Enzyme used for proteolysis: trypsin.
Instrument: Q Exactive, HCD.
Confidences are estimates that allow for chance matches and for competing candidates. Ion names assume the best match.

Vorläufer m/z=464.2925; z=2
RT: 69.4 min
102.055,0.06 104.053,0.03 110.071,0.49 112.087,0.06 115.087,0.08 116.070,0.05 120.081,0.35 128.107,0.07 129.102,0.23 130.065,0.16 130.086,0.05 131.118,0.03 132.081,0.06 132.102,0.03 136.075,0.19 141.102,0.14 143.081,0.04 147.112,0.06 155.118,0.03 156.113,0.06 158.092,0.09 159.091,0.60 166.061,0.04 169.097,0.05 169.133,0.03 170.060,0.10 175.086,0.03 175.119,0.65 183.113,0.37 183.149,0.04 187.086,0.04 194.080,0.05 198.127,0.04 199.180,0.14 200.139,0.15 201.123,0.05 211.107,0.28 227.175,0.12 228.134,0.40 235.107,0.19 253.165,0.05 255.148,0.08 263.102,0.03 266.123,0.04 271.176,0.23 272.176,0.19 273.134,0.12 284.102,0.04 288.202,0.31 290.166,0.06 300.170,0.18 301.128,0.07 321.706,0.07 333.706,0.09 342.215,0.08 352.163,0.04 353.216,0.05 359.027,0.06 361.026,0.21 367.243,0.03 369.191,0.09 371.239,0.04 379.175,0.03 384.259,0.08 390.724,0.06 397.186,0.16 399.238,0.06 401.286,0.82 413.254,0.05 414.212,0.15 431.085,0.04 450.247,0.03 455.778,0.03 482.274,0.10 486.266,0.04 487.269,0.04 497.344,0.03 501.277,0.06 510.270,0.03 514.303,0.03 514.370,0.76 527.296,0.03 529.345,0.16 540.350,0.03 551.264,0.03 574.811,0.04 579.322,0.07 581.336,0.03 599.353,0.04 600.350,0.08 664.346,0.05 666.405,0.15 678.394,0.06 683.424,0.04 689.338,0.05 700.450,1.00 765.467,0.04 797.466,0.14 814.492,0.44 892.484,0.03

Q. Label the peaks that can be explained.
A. 175.119 (y1+), 288.202 (y2+), 401.286 (y3+), 514.370 (y4+), 700.450 (y5+), 814.492 (y6+), 228.134 (b2+), 414.212 (b3+), 527.296 (b4+), 158.092 (y1-NH3+), 271.176 (y2-NH3+), 384.259 (y3-NH3+), 497.344 (y4-NH3+), 683.424 (y5-NH3+), 342.215 (y5-NH3++), 797.466 (y6-NH3+), 399.238 (y6-NH3++), 211.107 (b2-NH3+), 397.186 (b3-NH3+), 510.270 (b4-NH3+), 200.139 (a2+), 455.778 (parent-NH3++), 199.180 (internal-LI-CO), 227.175 (internal-LI), 272.176 (internal-WL-CO), 273.134 (internal-NW-CO), 300.170 (internal-WL), 301.128 (internal-NW), 413.254 (internal-WLI), 112.087 (immonium R-NH3), 159.091 (immonium W)

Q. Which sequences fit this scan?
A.
1) LNWLIIR - 99%

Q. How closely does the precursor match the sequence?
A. The m/z should be 464.2924 in theory, so the error is +0.3 ppm.

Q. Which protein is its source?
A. Large ribosomal subunit protein eL28 (RpL28, Q9VZS5), residues 7 to 13 (other genes whose proteins hold it: 2).

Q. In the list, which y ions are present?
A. y1, y2, y3, y4, y5 and y6.